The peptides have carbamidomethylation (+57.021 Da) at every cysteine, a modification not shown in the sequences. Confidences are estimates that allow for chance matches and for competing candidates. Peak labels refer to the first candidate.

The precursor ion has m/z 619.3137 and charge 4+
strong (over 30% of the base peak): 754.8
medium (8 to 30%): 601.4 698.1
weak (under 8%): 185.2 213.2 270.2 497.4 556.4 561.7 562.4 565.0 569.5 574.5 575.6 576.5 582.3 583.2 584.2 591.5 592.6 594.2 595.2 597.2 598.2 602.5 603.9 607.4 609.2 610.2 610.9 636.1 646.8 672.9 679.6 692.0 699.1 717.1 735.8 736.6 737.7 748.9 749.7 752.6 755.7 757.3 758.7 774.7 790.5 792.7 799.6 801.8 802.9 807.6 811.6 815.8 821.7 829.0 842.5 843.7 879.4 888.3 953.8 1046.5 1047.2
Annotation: {"y4": 497.4, "y13++": 802.9, "y15++ +GL": 888.3, "y16++ +M": 953.8, "y18++ +GE": 1046.5, "y18+++": 698.1, "y20+++ +GI": 754.8, "y21+++ +I": 792.7, "b6": 569.5}
ID: VIGIGEMGLDYHWDK(+8)SPADVQK(+8), probability 99%
Formula: C98[13C]12H168N24[15N]4O34S
Calculated monoisotopic mass: 2473.2282 Da
Precursor mass error: -1.0 ppm
Cleavages seen: 7 of 21
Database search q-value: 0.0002
Organism: Staphylococcus aureus
Order not shown by the fragments: G3-I4, G5-E6, G8-L9, D10-A18, D19-K22

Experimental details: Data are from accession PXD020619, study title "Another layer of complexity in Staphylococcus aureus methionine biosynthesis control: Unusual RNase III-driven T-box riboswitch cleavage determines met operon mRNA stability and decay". Organism(s): Staphylococcus aureus subsp. aureus str. Newman. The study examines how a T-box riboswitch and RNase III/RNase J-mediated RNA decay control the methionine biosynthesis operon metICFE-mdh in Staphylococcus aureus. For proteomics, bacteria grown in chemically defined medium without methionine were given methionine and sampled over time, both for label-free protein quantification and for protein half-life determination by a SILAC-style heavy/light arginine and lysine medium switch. Digestion enzyme: trypsin. Frag. method: CID. MS2 resolution: low (0.5 m/z tolerance).